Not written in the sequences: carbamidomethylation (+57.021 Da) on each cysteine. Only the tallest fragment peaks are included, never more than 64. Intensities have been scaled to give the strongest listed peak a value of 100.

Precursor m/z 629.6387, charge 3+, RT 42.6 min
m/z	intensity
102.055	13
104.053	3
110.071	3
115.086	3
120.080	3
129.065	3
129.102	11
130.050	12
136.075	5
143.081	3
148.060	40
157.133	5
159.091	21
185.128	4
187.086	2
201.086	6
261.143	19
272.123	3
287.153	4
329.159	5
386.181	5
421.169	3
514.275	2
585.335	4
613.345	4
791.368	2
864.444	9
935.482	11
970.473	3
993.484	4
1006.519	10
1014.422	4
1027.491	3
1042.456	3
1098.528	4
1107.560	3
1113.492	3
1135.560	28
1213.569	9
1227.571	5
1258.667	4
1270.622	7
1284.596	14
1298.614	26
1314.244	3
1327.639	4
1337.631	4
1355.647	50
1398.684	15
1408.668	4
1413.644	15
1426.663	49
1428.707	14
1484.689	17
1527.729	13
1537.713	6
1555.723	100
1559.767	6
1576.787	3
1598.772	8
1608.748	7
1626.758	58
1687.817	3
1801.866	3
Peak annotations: 148.060 y1 +E, 261.143 y2 +L, 143.081 b2 +AA, 329.159 b3 +W, 386.181 b4 +G, 514.275 b5 +K, 613.345 b6 +V, 864.444 b9 +GGH, 935.482 b10 +A, 1006.519 b11 +A, 1135.560 b12 +E, 1298.614 b13 +Y, 1355.647 b14 +G, 1555.723 b16 +AE, 1626.758 b17 +A, 130.050 y1-H2O, 1484.689 y15-NH3, 1337.631 b14-H2O, 1408.668 b15-H2O, 1537.713 b16-H2O, 1608.748 b17-H2O, 115.086 a2, 1107.560 a12, 1270.622 a13, 1527.729 a16, 1598.772 a17, 129.065 int GA, 157.133 int AL-CO, 185.128 int AL, 201.086 int AE, 272.123 int AAE, 421.169 int AEYG, 102.055 immonium E, 110.071 immonium H, 136.075 immonium Y, 159.091 immonium W
Leading candidate: AAWGKVGGHAAEYGAEALE, near certain
Calculated mass: 1885.8959 Da; Explained intensity: 72%; Bonds covered: 14 of 18; From protein: Hemoglobin subunit alpha (HBA, P01966); Residues: 13-31; Protein's organism: Bos taurus; Neutral mass: 1885.894 Da; Order not fixed by the main ion series: G7-H9, A15-E16

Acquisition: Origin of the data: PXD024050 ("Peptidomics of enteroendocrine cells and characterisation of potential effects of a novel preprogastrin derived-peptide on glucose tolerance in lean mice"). organism=Mus musculus. Undigested sample; no protease applied. The spectra were recorded on Q Exactive.